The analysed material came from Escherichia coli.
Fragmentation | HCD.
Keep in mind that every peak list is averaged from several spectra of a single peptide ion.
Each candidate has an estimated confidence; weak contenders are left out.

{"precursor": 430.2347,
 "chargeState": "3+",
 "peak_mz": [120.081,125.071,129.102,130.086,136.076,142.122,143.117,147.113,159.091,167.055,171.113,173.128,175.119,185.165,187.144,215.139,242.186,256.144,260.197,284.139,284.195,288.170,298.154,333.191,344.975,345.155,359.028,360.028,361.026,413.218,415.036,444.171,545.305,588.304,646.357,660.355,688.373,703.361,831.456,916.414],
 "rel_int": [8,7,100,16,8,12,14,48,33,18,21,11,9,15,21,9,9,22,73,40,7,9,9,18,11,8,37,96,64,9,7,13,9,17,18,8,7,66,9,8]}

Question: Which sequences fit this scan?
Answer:
#1 ITGWKPSSGDLK (prob. 99%)

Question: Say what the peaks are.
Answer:
| m/z | ion |
|---|---|
| 129.102 | y1-H2O |
| 260.197 | y2 |
| 703.361 | y7 |
| 147.113 | y1 |
| 159.091 | immonium W |
| 187.144 | a2 |
| 333.191 | b6-H2O 2+ |
| 588.304 | y11 2+ |
| 130.086 | y1-NH3 |
| 444.171 | internal-PSSGD |
| 242.186 | y2-H2O |
| 831.456 | y8 |
| 215.139 | b2 |
| 345.155 | internal-TGW |

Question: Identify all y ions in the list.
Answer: y1, y2, y7, y8 and y11.

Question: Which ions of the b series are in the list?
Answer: b2.